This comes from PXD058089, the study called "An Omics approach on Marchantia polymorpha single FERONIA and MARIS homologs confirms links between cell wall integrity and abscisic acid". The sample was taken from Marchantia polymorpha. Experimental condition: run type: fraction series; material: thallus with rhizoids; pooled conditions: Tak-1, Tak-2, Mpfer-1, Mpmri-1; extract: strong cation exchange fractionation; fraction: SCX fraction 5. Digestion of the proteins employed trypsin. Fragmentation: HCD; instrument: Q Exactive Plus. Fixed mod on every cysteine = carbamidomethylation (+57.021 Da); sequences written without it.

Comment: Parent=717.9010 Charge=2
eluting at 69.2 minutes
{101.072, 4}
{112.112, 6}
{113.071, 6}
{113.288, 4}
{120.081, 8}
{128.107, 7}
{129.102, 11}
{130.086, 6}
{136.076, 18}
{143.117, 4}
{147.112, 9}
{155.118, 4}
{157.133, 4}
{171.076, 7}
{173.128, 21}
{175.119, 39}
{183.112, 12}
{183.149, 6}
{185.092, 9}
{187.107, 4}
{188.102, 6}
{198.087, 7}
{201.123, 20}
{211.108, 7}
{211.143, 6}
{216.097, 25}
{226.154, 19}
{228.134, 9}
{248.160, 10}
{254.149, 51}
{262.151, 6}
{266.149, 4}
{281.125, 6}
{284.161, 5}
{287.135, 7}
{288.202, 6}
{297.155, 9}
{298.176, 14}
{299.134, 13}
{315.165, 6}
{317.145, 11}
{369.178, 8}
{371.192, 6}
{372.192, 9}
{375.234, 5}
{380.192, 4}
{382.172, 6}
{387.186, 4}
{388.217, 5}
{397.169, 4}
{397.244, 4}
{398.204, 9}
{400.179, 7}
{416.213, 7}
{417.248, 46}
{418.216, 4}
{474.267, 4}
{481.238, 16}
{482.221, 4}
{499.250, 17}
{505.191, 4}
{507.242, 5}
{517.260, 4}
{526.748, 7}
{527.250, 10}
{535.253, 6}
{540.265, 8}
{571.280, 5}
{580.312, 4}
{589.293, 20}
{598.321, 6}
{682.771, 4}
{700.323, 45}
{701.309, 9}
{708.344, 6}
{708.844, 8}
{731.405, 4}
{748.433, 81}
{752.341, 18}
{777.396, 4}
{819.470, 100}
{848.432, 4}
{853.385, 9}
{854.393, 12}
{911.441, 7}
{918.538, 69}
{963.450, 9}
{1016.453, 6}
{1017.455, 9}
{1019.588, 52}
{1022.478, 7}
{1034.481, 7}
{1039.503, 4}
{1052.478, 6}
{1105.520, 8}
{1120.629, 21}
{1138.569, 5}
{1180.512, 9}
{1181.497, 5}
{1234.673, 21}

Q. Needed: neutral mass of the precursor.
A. 1433.787 Da = 2 × (m/z − 1.00728).

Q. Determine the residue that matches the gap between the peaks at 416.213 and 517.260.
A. The gap amounts to 101.047; the matching residue is threonine (T) at residue mass 101.048.

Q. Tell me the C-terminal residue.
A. Arginine [R].

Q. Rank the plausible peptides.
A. VTNTTVAPLYLSR
Est. probability: 99%

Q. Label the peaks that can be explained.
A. y1 = 175.119 | y2 = 262.151 | y3 = 375.234 | y6 = 748.433 | y7 = 819.470 | y8 = 918.538 | y9 = 1019.588 | y10 = 1120.629 | y11 = 1234.673 | b2 = 201.123 | b3 = 315.165 | b4 = 416.213 | b5 = 517.260 | y6-NH3 = 731.405 | b2-H2O = 183.112 | b3-H2O = 297.155 | b4-H2O = 398.204 | b5-H2O = 499.250 | b6-H2O = 598.321 | a2 = 173.128 | a4 = 388.217 | internal PL-CO = 183.149 | internal TN-CO = 188.102 | internal TN-H2O = 198.087 | internal PL = 211.143 | internal TN = 216.097 | internal TNT-H2O = 299.134 | internal TNT = 317.145 | imm Y = 136.076